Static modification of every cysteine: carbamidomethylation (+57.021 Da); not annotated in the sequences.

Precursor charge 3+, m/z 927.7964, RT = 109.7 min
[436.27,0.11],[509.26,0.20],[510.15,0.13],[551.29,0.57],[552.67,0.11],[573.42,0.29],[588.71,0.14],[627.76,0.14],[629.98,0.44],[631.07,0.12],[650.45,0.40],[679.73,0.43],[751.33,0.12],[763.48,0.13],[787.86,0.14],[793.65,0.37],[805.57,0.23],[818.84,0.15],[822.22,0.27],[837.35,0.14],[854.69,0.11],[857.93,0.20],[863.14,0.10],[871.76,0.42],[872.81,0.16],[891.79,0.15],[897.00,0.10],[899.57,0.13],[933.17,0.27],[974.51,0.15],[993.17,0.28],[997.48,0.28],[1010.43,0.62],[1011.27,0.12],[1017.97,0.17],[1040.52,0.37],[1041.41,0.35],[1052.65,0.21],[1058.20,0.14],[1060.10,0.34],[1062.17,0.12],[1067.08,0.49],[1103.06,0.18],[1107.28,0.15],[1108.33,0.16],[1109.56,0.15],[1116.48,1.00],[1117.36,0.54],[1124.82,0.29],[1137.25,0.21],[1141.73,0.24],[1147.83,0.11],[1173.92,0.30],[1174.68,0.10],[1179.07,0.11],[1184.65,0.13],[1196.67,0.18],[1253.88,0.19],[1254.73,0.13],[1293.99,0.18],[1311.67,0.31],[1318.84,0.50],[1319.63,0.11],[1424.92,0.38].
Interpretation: M[Oxidation]GRSEVELVQIVIDGVNYLVDCEK
Reliability: 99%
Alternative assignments: nothing close
Error: -1.8 ppm
Matched intensity: 48%
Cleavages seen: 15 of 23
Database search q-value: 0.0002
From protein: Creatine kinase S-type, mitochondrial (CKMT2, P11009)
Location: 376-399
Organism: Gallus gallus
Precursor neutral mass: 2780.367 Da
Order taken from the database: M1-E5, V6-E7, L8-V9, N17-Y18, E23-K24
Annotated peaks:
436.27 y3
509.26 b9++
551.29 y4
573.42 b10++
629.98 b11++
650.45 y5
679.73 b12++
763.48 y6
793.65 b14++
805.57 b7
822.22 b15++
871.76 b16++
1010.43 b18++
1040.52 y8
1103.06 y19++
1107.28 b20-H2O++
1116.48 b20++
1173.92 b21++
1196.67 y10
1253.88 b22++
1311.67 y11
1424.92 y12

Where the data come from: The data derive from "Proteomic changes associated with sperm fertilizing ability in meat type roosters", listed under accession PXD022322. The material is from Gallus gallus. Experimental condition: material: spermatozoa. Digestion was done with trypsin. Instrument for these spectra: LTQ Orbitrap Velos. The fragment scans are low resolution (about ±0.5 m/z).